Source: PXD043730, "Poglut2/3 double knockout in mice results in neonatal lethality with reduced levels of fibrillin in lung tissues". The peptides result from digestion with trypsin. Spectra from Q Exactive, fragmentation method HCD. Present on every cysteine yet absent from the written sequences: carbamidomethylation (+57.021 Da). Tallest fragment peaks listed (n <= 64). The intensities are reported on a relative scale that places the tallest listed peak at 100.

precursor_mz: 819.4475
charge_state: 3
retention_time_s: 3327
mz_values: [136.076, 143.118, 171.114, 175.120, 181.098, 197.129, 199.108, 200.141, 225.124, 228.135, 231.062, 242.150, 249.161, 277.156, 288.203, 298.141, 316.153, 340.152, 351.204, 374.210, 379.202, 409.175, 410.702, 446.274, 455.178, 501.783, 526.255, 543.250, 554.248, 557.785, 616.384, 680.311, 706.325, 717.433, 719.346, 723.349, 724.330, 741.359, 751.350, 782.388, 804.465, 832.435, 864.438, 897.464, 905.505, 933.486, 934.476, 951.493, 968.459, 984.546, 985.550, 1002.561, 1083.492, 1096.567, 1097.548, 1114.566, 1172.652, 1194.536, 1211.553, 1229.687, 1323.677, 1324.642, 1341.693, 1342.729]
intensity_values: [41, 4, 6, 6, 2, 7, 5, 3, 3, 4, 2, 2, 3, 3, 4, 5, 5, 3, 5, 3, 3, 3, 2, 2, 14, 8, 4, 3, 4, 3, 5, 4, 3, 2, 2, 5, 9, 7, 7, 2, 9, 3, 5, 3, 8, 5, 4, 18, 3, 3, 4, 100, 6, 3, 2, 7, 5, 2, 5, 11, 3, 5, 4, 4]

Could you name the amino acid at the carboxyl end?
The residue is arginine (R).

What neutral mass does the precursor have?
First m/z − 1.00728, then × 3: 2455.321 Da.

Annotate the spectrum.
* 136.076 = Imm-Y
* 143.118 = internal AV-CO
* 171.114 = internal AV
* 175.120 = y1
* 181.098 = internal PT-H2O
* 199.108 = internal PT
* 228.135 = internal AVG
* 249.161 = internal LY-CO
* 277.156 = internal LY
* 288.203 = y2
* 374.210 = internal PLY
* 379.202 = b4-NH3
* 446.274 = y4
* 501.783 = y10++
* 616.384 = y6
* 717.433 = y7
* 723.349 = b8-H2O
* 724.330 = b8-NH3
* 741.359 = b8
* 804.465 = y8
* 905.505 = y9
* 933.486 = b10-H2O
* 934.476 = b10-NH3
* 951.493 = b10
* 984.546 = y10-H2O
* 985.550 = y10-NH3
* 1002.561 = y10
* 1097.548 = b11-NH3
* 1114.566 = b11
* 1172.652 = y12
* 1229.687 = y13
* 1323.677 = b14-H2O
* 1324.642 = b14-NH3
* 1341.693 = b14

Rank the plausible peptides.
1. QPAVGSNSPLYLGGIPTSTGLSALR - 0.99

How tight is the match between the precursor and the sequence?
The error is +5.5 ppm, given a calculated m/z of 819.4430.

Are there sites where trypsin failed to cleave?
Count: 0.

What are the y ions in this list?
y1, y2, y4, y6, y7, y8, y9, y10, y12 and y13.